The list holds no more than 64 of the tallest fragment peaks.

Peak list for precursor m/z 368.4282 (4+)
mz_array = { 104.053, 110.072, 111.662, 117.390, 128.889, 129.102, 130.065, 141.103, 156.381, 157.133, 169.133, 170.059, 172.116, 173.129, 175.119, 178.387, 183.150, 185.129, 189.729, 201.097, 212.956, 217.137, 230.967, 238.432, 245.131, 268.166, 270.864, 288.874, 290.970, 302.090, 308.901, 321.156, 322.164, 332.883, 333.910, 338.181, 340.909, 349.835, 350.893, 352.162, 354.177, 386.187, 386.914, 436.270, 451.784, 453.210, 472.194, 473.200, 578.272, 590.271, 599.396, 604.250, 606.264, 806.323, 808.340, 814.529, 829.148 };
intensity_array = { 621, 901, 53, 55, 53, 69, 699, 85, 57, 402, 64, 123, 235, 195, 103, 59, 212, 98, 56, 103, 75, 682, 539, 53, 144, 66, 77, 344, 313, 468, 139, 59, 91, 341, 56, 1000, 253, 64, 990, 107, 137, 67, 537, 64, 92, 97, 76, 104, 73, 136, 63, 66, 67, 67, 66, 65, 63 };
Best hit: MLAPLHW[Dioxidation]HDYR
Match probability: 0.90
Mods: dioxidation on W7 | Cleavages seen: 8 of 10 | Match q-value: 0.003 | Measured neutral mass: 1469.684 Da
Interpreted peaks:
104.053 → imm. M
110.072 → imm. H
175.119 → y1
217.137 → a2
245.131 → b2
321.156 → y2-NH3
338.181 → y2
453.210 → y3
473.200 → y6 2+
578.272 → y8 2+
590.271 → y4
808.340 → y5

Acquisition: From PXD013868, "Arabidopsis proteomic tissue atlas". The sample originates from Arabidopsis thaliana. Experimental condition: strain: Columbia-0; genotype: wild type. The proteins were cleaved with trypsin. The instrument was Q Exactive HF, and the fragmentation method was HCD.